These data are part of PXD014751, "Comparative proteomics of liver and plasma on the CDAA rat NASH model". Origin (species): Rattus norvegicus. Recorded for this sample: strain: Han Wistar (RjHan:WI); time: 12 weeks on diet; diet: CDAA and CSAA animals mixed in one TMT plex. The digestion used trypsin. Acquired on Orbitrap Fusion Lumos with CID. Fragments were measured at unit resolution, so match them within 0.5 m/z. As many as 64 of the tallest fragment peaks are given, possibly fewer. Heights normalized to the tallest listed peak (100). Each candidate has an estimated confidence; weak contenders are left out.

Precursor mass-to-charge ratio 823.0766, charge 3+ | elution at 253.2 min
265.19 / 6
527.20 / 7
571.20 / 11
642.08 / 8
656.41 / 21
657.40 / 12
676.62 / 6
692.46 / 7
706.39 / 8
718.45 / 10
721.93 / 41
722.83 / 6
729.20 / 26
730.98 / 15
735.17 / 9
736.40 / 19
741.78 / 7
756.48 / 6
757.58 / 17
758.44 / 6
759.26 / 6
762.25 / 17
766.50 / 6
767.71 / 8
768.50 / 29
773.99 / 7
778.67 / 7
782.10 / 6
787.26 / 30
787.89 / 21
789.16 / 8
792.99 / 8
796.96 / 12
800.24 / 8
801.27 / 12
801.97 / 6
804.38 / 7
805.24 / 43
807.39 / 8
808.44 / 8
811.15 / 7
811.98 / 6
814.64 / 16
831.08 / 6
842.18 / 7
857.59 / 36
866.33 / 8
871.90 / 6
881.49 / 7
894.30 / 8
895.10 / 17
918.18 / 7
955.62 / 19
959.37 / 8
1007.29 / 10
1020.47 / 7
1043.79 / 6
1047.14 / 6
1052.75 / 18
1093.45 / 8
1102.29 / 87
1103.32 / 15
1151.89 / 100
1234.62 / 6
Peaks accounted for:
y2 +VF: 265.19
y7: 736.40
y8 +A: 807.39
y9 +S: 894.30
b4: 656.41
b7 +PDS: 955.62
b11²⁺: 730.98
b12²⁺ +L: 787.26
b13²⁺ +S: 831.08
b15²⁺ +AG: 895.10
b16²⁺ +E: 959.37
b19²⁺ +DAV: 1102.29
b20²⁺ +V: 1151.89
y7-H2O: 718.45
b11-H2O²⁺: 721.93
b12-H2O²⁺: 778.67
b14-H2O²⁺: 857.59
b18²⁺ or b8: 1052.75
Proposed sequence: (tmt)-LALEPDSPC(cam)TFLSAGEDAVVF (good)
Mods: a TMT 6/10/11-plex tag on the N-terminus and carbamidomethylation on C9 | Mass error: -4.5 ppm | Intensity explained: 49% | Bond coverage: 10 of 20 | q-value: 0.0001 | Peptide ends: one end was not made by the enzyme